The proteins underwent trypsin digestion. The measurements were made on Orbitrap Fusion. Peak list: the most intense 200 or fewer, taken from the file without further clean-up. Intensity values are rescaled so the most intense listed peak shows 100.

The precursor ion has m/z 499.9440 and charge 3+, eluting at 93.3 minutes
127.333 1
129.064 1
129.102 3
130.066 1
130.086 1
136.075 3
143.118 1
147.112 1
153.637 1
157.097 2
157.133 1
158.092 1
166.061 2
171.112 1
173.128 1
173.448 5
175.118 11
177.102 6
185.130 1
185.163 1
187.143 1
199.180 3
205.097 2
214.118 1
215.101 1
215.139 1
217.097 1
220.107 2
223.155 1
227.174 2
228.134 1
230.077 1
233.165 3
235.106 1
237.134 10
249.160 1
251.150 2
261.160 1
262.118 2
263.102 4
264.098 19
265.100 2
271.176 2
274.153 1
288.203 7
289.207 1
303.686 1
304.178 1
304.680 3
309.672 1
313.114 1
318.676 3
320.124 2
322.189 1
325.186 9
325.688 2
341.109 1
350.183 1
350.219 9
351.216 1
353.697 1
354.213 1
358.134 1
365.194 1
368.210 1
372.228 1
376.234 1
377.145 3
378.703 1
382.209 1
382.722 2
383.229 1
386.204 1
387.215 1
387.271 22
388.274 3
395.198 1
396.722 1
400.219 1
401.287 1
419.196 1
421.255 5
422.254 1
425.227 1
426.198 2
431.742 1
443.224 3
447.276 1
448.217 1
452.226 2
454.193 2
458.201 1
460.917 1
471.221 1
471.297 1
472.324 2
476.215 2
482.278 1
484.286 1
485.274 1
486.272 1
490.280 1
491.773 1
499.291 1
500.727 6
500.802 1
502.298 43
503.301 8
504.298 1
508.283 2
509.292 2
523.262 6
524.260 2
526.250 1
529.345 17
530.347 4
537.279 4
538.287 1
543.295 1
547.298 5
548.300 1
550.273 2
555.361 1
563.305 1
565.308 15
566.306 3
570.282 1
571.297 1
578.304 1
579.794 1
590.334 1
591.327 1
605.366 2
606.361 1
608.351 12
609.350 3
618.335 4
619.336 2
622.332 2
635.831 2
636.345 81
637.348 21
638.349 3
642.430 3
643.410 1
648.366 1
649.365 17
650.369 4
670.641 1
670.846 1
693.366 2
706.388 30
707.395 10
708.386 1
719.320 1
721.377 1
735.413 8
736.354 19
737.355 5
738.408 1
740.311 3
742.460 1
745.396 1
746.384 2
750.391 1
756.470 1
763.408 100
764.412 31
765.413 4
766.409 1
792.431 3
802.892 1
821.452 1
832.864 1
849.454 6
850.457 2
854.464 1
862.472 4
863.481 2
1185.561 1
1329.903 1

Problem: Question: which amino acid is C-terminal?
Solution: Residue: arginine (R).

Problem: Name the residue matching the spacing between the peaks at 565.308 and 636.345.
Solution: That is a gap of 71.037, so it matches alanine (A) (residue mass 71.037).

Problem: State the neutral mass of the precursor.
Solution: By the relation M = (m/z − 1.00728) × 3, M is 1496.810 Da.

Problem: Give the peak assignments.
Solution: y(1) +R at 175.118, y(2) +L at 288.203, y(3) +V at 387.271, y(4) +D at 502.298, y(5) +F at 649.365, y(5)²⁺ at 325.186, y(6) +G at 706.388, y(6)²⁺ at 353.697, y(7) +G at 763.408, y(7)²⁺ at 382.209, y(8) +V at 862.472, y(8)²⁺ at 431.742, b(2) +VH at 237.134, b(3) +I at 350.219, b(4) +A at 421.255, b(5) +S at 508.283, b(6) +G at 565.308, b(7) +A at 636.345, b(7)²⁺ at 318.676, b(8) +V at 735.413, b(8)²⁺ at 368.210, b(9) +G at 792.431, b(9)²⁺ at 396.722, b(10) +G at 849.454, y(1)-NH3 at 158.092, y(2)-NH3 at 271.176, y(4)-H2O at 484.286, y(4)-NH3 at 485.274, y(7)-H2O at 745.396, y(7)-NH3 at 746.384, b(5)-H2O at 490.280, b(6)-H2O at 547.298, b(6)-H2O²⁺ at 274.153, b(7)-H2O at 618.335, b(7)-H2O²⁺ at 309.672, a(7) at 608.351, int GA at 129.064, int VG-CO at 129.102, int AV-CO at 143.118, int VG at 157.097, int IA-CO at 157.133, int AV at 171.112, int GF-CO at 177.102, int IA at 185.130, int GF at 205.097, int VGG at 214.118, int DV at 215.101, int HI-CO at 223.155, int GAV at 228.134, int FD-CO at 235.106, int HI at 251.150, int GGF at 262.118, int FD at 263.102, int GFD at 320.124, int HIA at 322.189, int GGFD at 377.145, y(2)+i at 289.207, y(5)²⁺+i at 325.688, y(3)+i at 388.274, b(4)+i at 422.254, y(4)-NH3+i at 486.272, y(4)+i at 503.301, b(6)-H2O+i at 548.300, b(6)+i at 566.306, a(7)+i at 609.350, b(7)-H2O+i at 619.336, b(7)+i at 637.348, b(7)+2i at 638.349, y(5)+i at 650.369, y(6)+i at 707.395, y(7)+i at 764.412, y(7)+2i at 765.413, b(10)+i at 850.457, y(8)+i at 863.481

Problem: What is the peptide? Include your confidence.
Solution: VHIASGAVGGFDVLR [0.99]

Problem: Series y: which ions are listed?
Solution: y1, y2, y3, y4, y5, y6, y7 and y8.